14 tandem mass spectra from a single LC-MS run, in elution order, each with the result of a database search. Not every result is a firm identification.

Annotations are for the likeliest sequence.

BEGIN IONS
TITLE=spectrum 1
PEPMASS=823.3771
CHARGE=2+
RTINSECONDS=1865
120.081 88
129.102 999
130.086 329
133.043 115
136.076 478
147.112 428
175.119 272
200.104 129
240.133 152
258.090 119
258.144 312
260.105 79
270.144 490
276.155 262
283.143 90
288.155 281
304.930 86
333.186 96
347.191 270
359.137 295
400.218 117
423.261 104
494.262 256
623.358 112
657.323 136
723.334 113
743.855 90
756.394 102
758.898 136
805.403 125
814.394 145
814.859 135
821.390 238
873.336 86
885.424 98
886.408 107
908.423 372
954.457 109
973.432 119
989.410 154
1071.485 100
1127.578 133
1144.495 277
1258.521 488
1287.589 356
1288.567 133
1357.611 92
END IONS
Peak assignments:
* 175.12 = y1+ +R
* 333.19 = y3+ +GT
* 723.33 = y7+
* 886.41 = y8+ +Y
* 973.43 = y9+ +S
* 1144.50 = y11+ +GN
* 1258.52 = y12+ +N
* 1357.61 = y13+ +V
* 288.16 = b3+ +SSL
* 270.14 = b3-H2O+
* 136.08 = imm Y
Best match: SSLVNGNSYSSSEGTR selected as M+1 (0.99)

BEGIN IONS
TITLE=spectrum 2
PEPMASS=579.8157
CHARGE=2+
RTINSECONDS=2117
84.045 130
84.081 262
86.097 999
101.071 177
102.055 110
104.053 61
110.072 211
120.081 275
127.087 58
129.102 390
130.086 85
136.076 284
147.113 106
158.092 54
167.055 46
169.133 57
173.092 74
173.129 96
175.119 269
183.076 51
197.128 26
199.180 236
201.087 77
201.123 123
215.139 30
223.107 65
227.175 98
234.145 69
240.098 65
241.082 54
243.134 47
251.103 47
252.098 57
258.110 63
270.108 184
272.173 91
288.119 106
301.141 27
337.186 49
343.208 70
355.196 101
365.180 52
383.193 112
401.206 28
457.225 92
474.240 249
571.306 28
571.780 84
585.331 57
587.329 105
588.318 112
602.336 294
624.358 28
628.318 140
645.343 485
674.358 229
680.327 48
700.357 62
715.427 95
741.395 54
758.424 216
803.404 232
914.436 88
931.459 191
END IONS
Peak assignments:
* 175.12 = y1+ +R
* 588.32 = y5+
* 645.34 = y6+ +G
* 758.42 = y7+ +L
* 201.09 = b2+ +EA
* 288.12 = b3+ +S
* 401.21 = b4+ +L
* 571.31 = b6+ +LG
* 628.32 = b7+ +G
* 158.09 = y1-NH3+
* 741.40 = y7-NH3+
* 183.08 = b2-H2O+
* 270.11 = b3-H2O+
* 383.19 = b4-H2O+
* 102.06 = a1+
* 173.09 = a2+
* 84.05 = imm E-H2O
* 86.10 = imm L/I
* 101.07 = imm Q
Best match: EASLLGGGQK(carb)R (0.85); or something unlisted (0.15)

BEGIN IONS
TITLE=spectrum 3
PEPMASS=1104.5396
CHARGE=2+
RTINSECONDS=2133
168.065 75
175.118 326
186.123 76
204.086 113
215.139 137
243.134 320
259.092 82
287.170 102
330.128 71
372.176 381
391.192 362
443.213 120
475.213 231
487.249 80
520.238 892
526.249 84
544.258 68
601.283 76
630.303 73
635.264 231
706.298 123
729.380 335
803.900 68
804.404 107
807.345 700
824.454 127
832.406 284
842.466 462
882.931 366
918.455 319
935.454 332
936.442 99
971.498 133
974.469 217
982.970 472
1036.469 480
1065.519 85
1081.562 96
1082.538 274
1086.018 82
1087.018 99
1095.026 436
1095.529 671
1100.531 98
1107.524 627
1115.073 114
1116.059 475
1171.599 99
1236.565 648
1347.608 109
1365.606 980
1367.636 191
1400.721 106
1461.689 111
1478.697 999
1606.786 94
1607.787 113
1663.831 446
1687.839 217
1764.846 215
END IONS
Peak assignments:
* 175.12 = y1+ +R
* 391.19 = y3+ +SE
* 520.24 = y4+ +E
* 635.26 = y5+ +D
* 706.30 = y6+ +A
* 807.35 = y7+ +T
* 935.45 = y8+ +K
* 1107.52 = y10+ +AT
* 1236.57 = y11+ +E
* 1365.61 = y12+ +E
* 1478.70 = y13+ +L
* 1606.79 = y14+ +K
* 803.90 = y14++
* 1663.83 = y15+ +G
* 832.41 = y15++
* 1764.85 = y16+ +T
* 882.93 = y16++
* 918.46 = y17++ +A
* 982.97 = y18++ +E
* 243.13 = b2+ +LE
* 372.18 = b3+ +E
* 443.21 = b4+ +A
* 544.26 = b5+ +T
* 601.28 = b6+ +G
* 729.38 = b7+ +K
* 842.47 = b8+ +L
* 971.50 = b9+ +E
* 1100.53 = b10+ +E
* 1171.60 = b11+ +A
* 1400.72 = b13+ +TK
* 1687.84 = b16+ +TAD
* 1347.61 = y12-H2O+
* 1461.69 = y13-NH3+
* 974.47 = y18-NH3++
* 526.25 = b5-H2O+
* 824.45 = b8-H2O+
* 1082.54 = b10-H2O+
* 215.14 = a2+
* 1095.03 = parent-H2O++
* 1095.53 = parent-NH3++
* 186.12 = int(GK)
* 259.09 = int(EE)
* 287.17 = int(TGK)
* 330.13 = int(EEA)
* 804.40 = y14++ M+1
* 1607.79 = y14+ M+1
Best match: LEEATGKLEEATKTADESER selected as M+1 (0.99)

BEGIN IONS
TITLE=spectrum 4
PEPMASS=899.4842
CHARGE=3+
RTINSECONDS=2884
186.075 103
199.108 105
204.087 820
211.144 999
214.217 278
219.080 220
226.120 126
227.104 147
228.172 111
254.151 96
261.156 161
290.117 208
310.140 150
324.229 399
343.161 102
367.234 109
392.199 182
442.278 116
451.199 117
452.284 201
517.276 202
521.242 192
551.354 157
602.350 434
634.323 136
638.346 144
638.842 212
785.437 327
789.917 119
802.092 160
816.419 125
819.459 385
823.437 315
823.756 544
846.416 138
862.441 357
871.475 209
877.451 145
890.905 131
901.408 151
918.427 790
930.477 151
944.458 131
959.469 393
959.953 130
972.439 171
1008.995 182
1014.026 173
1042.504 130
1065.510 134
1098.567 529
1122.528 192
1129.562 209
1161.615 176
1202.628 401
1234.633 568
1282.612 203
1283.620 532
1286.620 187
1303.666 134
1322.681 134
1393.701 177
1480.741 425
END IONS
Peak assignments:
* 261.16 = y2+ +NK
* 392.20 = y3+ +M
* 521.24 = y4+ +E
* 634.32 = y5+ +I
* 862.44 = y7+ +VE
* 1098.57 = y9+ +HV
* 959.47 = y16++
* 1009.00 = y17++ +V
* 1129.56 = y19++ +LQ
* 1234.63 = y21++ +PL
* 228.17 = b2+ +VK
* 211.14 = b2-NH3+
* 324.23 = int(PLL)
* 551.35 = int(PLLQV)
Best match: VKPLLQVTGQEEKM(ox)HVVEIEMNK selected as M+1 (0.90)

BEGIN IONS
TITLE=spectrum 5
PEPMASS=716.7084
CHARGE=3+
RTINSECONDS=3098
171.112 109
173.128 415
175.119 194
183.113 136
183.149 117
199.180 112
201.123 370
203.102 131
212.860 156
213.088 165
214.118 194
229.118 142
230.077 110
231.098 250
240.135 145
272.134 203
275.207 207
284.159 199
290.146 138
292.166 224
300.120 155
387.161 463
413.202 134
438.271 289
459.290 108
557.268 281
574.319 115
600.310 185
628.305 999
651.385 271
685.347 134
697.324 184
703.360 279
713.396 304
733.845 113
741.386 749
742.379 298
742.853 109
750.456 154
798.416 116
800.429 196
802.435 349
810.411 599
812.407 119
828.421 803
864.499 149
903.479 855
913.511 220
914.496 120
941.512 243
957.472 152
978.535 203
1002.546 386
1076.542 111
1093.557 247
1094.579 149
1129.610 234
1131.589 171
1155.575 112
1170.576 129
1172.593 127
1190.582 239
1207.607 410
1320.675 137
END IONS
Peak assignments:
* 275.21 = y2+ +KK
* 438.27 = y3+ +Y
* 651.39 = y5+ +NV
* 750.46 = y6+ +V
* 864.50 = y7+ +N
* 978.54 = y8+ +N
* 1093.56 = y9+ +D
* 1207.61 = y10+ +N
* 1320.68 = y11+ +L
* 272.13 = b2+ +DR
* 387.16 = b3+ +N(deam)
* 557.27 = b5+ +GL
* 628.31 = b6+ +A
* 741.39 = b7+ +L
* 828.42 = b8+ +S
* 941.51 = b9+ +L
* 1170.58 = b11+ +ND
* 1076.54 = y9-NH3+
* 1190.58 = y10-NH3+
* 810.41 = b8-H2O+
* 600.31 = a6+
* 713.40 = a7+
* 800.43 = a8+
* 913.51 = a9+
* 171.11 = int(GL)
* 173.13 = int(LS-CO)
* 183.11 = int(LS-H2O)
* 201.12 = int(LS)
* 214.12 = int(NV)
* 230.08 = int(ND)
* 292.17 = int(YK)
Best match: DRN(deam)GLALSLNDNNVNVYKK (0.98)

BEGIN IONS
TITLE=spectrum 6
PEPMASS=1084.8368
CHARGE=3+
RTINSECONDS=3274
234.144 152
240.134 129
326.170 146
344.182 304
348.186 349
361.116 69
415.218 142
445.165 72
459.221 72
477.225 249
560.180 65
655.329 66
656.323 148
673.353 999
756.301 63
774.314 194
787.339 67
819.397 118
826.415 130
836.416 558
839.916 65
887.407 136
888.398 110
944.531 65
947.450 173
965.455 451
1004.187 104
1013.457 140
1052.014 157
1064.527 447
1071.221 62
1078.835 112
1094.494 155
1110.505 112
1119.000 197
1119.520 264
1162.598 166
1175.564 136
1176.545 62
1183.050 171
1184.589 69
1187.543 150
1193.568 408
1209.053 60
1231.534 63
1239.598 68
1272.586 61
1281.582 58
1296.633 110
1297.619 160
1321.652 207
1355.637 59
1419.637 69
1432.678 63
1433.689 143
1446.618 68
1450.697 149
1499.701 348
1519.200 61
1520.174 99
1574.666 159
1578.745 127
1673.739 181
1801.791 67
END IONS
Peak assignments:
* 234.14 = y2+ +SK
* 348.19 = y3+ +N
* 477.23 = y4+ +E
* 673.35 = y6+ +PV
* 836.42 = y7+ +Y
* 965.46 = y8+ +E
* 1064.53 = y9+ +V
* 1193.57 = y10+ +E
* 1321.65 = y11+ +K
* 1450.70 = y12+ +E
* 1578.75 = y13+ +Q
* 1119.00 = y19++
* 1183.05 = y20++ +K
* 1239.60 = y21++ +L
* 1519.20 = y26++
* 344.18 = b3+ +TLE
* 415.22 = b4+ +A
* 774.31 = b7+ +EDD
* 887.41 = b8+ +L
* 1187.54 = b11+ +KGD
* 1574.67 = b14+ +EEE
* 1673.74 = b15+ +V
* 1801.79 = b16+ +Q
* 1094.49 = b19++ +EKE
* 459.22 = y4-H2O+
* 655.33 = y6-H2O+
* 656.32 = y6-NH3+
* 819.40 = y7-NH3+
* 947.45 = y8-H2O+
* 1175.56 = y10-H2O+
* 1176.55 = y10-NH3+
* 1432.68 = y12-H2O+
* 1433.69 = y12-NH3+
* 1110.51 = y19-NH3++
* 326.17 = b3-H2O+
* 756.30 = b7-H2O+
* 1281.58 = b22-NH3++
* 1078.84 = parent-NH3+++
Best match: TLEAEDDLKGDEEEVQEKEVEYPVENSK selected as M+1 (0.99)

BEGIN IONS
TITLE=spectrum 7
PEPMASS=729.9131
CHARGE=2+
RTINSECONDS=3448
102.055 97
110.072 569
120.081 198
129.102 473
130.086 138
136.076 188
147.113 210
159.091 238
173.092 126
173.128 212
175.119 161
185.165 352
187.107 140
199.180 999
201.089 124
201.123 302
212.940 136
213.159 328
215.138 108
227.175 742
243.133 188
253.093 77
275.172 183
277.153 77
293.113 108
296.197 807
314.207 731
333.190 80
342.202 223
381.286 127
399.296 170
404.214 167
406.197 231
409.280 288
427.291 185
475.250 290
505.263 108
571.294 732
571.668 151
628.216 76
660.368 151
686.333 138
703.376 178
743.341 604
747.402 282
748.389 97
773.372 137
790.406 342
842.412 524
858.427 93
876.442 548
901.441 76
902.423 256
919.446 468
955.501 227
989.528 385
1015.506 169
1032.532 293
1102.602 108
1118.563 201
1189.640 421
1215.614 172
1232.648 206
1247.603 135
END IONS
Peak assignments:
* 147.11 = y1+ +K
* 275.17 = y3+ +GA
* 404.21 = y4+ +E
* 475.25 = y5+ +A
* 703.38 = y7+ +GK(carb)
* 790.41 = y8+ +S
* 919.45 = y9+ +E
* 1032.53 = y10+ +I
* 1232.65 = y12+ +SL
* 227.18 = b2+ +IL
* 314.21 = b3+ +S
* 427.29 = b4+ +L
* 129.10 = y1-H2O+
* 130.09 = y1-NH3+
* 201.12 = y2-NH3+
* 773.37 = y8-NH3+
* 901.44 = y9-H2O+
* 902.42 = y9-NH3+
* 1015.51 = y10-NH3+
* 1215.61 = y12-NH3+
* 296.20 = b3-H2O+
* 409.28 = b4-H2O+
* 199.18 = a2+
* 399.30 = a4+
* 173.09 = int(AE-CO)
* 201.09 = int(AE)
* 215.14 = int(IE-CO)
* 243.13 = int(IE)
* 102.06 = imm E
Best match: ILSLIESGK(carb)AEGAK (0.90)

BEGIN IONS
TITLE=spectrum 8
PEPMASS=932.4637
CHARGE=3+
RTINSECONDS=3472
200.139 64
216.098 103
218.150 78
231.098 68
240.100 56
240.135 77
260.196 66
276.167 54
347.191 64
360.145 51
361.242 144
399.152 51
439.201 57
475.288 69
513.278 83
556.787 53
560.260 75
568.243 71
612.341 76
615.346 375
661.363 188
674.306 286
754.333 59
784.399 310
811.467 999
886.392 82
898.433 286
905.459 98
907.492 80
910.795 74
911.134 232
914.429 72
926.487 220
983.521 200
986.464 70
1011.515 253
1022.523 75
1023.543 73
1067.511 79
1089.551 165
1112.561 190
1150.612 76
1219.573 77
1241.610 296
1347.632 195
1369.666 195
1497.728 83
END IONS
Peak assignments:
* 260.20 = y2+ +LK
* 361.24 = y3+ +T
* 475.29 = y4+ +N
* 661.36 = y5+ +W
* 907.49 = y7+ +FV
* 1022.52 = y8+ +D
* 1150.61 = y9+ +K
* 513.28 = b4+
* 612.34 = b5+ +V
* 784.40 = b7+ +GD
* 898.43 = b8+ +N
* 1011.52 = b9+ +I
* 1112.56 = b10+ +T
* 556.79 = b10++
* 1241.61 = b11+ +E
* 1369.67 = b12+ +Q
* 1497.73 = b13+ +Q
* 1067.51 = b18++
* 983.52 = a9+
* 910.80 = parent-CH4SO+++
* 911.13 = parent-CH4SO+++ M+1
Best match: VREQVGDNITEQQM(ox)KDFVWNTLK selected as M+1 (0.98)

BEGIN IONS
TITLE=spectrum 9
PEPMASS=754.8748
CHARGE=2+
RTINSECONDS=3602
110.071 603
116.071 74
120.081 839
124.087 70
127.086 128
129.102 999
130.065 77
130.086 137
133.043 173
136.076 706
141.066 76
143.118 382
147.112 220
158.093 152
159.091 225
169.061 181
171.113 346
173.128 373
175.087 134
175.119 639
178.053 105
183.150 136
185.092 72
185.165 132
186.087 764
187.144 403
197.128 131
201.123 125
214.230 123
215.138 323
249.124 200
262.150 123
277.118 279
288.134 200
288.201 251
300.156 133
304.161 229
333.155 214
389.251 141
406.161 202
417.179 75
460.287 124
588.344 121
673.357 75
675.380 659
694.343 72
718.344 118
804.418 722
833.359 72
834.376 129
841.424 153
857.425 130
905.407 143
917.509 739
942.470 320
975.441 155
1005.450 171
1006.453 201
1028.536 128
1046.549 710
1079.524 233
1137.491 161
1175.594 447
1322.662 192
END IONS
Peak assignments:
* 175.12 = y1+ +R
* 288.20 = y2+ +L
* 389.25 = y3+ +T
* 460.29 = y4+ +A
* 588.34 = y5+ +Q
* 675.38 = y6+ +S
* 804.42 = y7+ +E
* 917.51 = y8+ +L
* 1046.55 = y9+ +E
* 1175.59 = y10+ +E
* 1322.66 = y11+ +F
* 186.09 = b2+ +AN
* 333.16 = b3+ +F
* 833.36 = b7+
* 1028.54 = y9-H2O+
* 169.06 = b2-NH3+
* 158.09 = a2+
* 187.14 = int(TL-CO)
* 197.13 = int(TL-H2O)
* 215.14 = int(TL)
* 249.12 = int(FE-CO)
* 277.12 = int(FE)
* 406.16 = int(FEE)
* 120.08 = imm F
Best match: ANFEELESQATLR selected as M+1 (0.99)

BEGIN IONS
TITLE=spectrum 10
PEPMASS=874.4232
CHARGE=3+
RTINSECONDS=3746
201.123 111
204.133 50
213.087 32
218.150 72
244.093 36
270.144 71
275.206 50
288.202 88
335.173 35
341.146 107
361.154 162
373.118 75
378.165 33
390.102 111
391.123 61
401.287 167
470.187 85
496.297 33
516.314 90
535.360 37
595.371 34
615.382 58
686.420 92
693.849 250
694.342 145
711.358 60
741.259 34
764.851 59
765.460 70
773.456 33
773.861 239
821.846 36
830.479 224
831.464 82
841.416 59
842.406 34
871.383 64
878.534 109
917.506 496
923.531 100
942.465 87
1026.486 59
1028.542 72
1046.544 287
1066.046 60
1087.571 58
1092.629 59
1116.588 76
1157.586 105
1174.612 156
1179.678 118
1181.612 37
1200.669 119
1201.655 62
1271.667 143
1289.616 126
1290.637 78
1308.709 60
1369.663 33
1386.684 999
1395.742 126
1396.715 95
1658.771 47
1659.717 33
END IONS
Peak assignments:
* 275.21 = y2+ +KK
* 535.36 = y4+ +FL
* 765.46 = y6+ +TE
* 878.53 = y7+ +L
* 1092.63 = y9+ +DV
* 1179.68 = y10+ +S
* 1308.71 = y11+ +E
* 1395.74 = y12+ +S
* 1066.05 = y20++
* 390.10 = b3+ +C(cam)ND
* 741.26 = b6+ +VHD
* 821.85 = b16++
* 871.38 = b17++ +V
Best match: C(cam)NDVHDGKGGALSESDVLTEFLKK selected as M+2 (0.90)

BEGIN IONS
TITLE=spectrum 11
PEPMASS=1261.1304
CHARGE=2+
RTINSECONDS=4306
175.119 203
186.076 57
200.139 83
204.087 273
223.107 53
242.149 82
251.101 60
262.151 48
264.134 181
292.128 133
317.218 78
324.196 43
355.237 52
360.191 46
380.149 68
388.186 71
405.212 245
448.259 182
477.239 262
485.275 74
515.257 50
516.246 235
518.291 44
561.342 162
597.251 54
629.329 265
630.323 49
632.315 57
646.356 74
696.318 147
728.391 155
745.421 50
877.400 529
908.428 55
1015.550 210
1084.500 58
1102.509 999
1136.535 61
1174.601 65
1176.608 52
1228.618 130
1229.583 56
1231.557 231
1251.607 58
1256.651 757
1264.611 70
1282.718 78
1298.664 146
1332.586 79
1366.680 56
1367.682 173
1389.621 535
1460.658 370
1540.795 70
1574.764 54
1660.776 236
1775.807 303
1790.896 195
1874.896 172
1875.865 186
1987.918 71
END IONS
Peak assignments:
* 175.12 = y1+ +R
* 262.15 = y2+ +S
* 477.24 = y4+ +SQ
* 877.40 = y8+
* 1102.51 = y10+ +PQ
* 1231.56 = y11+ +E
* 1389.62 = y13+ +GT
* 1460.66 = y14+ +A
* 1660.78 = y16+ +SL
* 1775.81 = y17+ +D
* 292.13 = b2+ +QY
* 405.21 = b3+ +I
* 646.36 = b5+ +QL
* 745.42 = b6+ +V
* 1084.50 = y10-H2O+
* 388.19 = b3-NH3+
* 515.26 = b4-H2O+
* 516.25 = b4-NH3+
* 629.33 = b5-NH3+
* 728.39 = b6-NH3+
* 264.13 = a2+
* 1251.61 = parent-H2O++
* 242.15 = int(IQ)
Best match: QYIQLVDSLAGTEPQPSTDSQSR selected as M+1 (0.90)

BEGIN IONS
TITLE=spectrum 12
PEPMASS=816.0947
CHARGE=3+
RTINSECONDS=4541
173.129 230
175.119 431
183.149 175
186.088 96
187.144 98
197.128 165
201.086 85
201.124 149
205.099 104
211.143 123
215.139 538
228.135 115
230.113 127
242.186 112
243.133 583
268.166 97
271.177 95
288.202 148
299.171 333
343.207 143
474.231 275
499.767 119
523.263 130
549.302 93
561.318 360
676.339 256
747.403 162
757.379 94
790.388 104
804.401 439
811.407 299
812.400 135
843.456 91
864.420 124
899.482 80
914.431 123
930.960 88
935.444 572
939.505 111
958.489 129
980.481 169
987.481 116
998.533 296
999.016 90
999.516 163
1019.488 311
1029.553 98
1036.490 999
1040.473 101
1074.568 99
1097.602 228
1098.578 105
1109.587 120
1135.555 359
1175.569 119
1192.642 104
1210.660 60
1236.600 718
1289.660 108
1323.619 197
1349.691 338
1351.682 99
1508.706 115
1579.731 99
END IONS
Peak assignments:
* 197.13 = y3++ +FVK
* 811.41 = y7+
* 939.51 = y8+ +K
* 1109.59 = y10+ +GL
* 757.38 = y14++
* 930.96 = y17++ +AEF
* 243.13 = b2+ +IE
* 523.26 = y4-NH3+
* 747.40 = y7-CH4SO+
* 215.14 = a2+
Best match: IELTQAEFGEAFGLKPSSM(ox)FVK selected as M+1 (0.55); or something unlisted (0.45)

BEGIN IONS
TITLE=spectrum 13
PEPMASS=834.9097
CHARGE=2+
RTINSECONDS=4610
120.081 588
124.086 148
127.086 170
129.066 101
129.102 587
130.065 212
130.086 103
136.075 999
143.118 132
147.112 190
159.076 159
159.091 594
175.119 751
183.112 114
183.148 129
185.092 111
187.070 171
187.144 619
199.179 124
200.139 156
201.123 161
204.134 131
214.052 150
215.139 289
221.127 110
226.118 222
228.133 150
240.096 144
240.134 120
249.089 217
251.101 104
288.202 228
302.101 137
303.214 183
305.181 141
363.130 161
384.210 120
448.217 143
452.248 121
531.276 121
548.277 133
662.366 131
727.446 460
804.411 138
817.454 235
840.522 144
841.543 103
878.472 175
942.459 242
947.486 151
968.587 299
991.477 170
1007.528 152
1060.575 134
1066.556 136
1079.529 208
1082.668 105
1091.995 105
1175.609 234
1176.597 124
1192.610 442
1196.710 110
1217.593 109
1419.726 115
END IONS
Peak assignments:
* 175.12 = y1+ +R
* 1007.53 = y9+
* 1192.61 = y11+ +GQ
* 1419.73 = y13+ +NI
* 249.09 = b2+ +TM(ox)
* 363.13 = b3+ +N
* 185.09 = b2-CH4SO+
* 120.08 = imm F
Best match: TM(ox)NIGQEGMFALIAR selected as M+1 (0.40); or something unlisted (0.60)

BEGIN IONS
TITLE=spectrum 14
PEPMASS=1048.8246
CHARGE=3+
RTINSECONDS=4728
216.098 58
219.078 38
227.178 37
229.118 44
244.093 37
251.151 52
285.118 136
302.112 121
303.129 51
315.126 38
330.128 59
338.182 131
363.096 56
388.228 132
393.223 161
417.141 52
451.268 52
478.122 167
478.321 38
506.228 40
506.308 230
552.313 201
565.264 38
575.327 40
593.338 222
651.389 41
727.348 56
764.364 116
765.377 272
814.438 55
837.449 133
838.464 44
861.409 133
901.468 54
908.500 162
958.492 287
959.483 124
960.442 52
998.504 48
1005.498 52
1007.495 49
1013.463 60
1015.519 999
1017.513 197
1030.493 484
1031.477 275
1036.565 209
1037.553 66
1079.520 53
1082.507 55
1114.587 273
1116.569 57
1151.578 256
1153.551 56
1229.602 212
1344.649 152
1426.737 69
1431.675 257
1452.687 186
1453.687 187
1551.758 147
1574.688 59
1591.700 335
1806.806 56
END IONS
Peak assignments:
* 338.18 = y2+ +YR
* 451.27 = y3+ +L
* 552.31 = y4+ +T
* 651.39 = y5+ +V
* 814.44 = y6+ +Y
* 901.47 = y7+ +S
* 958.49 = y8+ +G
* 1015.52 = y9+ +G
* 1114.59 = y10+ +V
* 1229.60 = y11+ +D
* 1344.65 = y12+ +D
* 1431.68 = y13+ +S
* 1591.70 = y14+ +C(cam)
* 393.22 = b4+
* 506.31 = b5+ +I
* 593.34 = b6+ +S
* 837.45 = b8+ +PF
* 908.50 = b9+ +A
* 1036.57 = b10+ +Q
* 1151.58 = b11+ +D
* 1452.69 = b13+ +WD
* 1551.76 = b14+ +V
* 998.50 = y9-NH3+
* 1574.69 = y14-NH3+
* 575.33 = b6-H2O+
* 216.10 = int(QD-CO)
* 244.09 = int(QD)
* 251.15 = int(LH)
* 302.11 = int(DW)
* 330.13 = int(DDV)
* 363.10 = int(C(cam)SD)
* 417.14 = int(DWD)
* 478.12 = int(C(cam)SDD)
* 1453.69 = b13+ M+1
Best match: AALHISPFAQDWDVC(cam)SDDVGGSYVTLYR selected as M+2 (0.99)

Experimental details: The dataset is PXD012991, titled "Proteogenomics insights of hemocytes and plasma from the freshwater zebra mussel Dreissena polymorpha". Taxonomy: Dreissena polymorpha. Proteins were cut into peptides with trypsin. Acquired on Q Exactive.